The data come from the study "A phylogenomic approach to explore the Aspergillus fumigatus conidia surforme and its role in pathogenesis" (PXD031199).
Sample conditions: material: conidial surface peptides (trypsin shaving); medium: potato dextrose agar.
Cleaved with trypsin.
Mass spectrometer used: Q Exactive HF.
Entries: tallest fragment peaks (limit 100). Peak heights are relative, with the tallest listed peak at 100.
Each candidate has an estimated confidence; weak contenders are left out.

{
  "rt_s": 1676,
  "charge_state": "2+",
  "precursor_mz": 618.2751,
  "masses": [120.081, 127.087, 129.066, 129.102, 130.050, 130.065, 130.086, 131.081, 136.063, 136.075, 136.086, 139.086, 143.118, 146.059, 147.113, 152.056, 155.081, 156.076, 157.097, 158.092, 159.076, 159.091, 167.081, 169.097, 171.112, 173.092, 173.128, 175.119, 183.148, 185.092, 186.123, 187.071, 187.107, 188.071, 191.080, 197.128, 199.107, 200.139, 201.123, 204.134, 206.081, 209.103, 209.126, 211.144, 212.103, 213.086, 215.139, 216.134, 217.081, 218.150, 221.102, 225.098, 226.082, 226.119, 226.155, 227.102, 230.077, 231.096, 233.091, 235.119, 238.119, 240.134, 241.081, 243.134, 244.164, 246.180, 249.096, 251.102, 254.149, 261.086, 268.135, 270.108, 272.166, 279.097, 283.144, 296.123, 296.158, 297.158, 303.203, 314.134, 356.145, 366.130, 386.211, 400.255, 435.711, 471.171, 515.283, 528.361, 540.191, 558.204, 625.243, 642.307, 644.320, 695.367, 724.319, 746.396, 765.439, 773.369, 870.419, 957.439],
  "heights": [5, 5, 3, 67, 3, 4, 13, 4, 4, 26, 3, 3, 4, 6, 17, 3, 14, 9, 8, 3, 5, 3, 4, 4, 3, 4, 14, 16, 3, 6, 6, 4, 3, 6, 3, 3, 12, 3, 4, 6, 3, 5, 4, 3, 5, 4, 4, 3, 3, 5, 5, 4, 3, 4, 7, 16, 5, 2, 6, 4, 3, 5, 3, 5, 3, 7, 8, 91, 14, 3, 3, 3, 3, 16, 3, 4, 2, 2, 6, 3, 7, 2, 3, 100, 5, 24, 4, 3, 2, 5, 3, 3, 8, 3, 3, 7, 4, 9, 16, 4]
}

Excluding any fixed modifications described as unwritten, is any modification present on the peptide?
No, none to report.

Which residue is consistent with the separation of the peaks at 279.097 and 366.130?
Measured gap 87.033 versus residue mass 87.032: a match to serine (S).

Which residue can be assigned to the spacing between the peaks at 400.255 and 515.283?
The distance between the peaks is 115.028, which fits the residue mass of aspartate (D), 115.027.

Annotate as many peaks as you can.
127.087: int. PG-CO; 129.102: y1-H2O; 130.086: y1-NH3; 136.075: imm. Y; 147.113: y1; 155.081: int. PG; 157.097: int. GV; 167.081: int. SP-H2O; 185.092: int. SP; 199.107: int. PE-CO; 213.086: int. DP; 227.102: int. PE; 246.180: y2; 251.102: a2; 254.149: int. PGV; 261.086: b2-H2O; 270.108: int. DPG; 279.097: b2; 296.123: int. SPE-H2O; 303.203: y3; 314.134: int. SPE; 356.145: int. PEE; 366.130: b3; 400.255: y4; 435.711: y8²⁺; 471.171: int. PEED; 515.283: y5; 625.243: int. PEEDPG; 644.320: y6; 773.369: y7; 870.419: y8

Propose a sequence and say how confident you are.
DYSPEEDPGVK - 99%

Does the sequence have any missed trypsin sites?
No missed sites.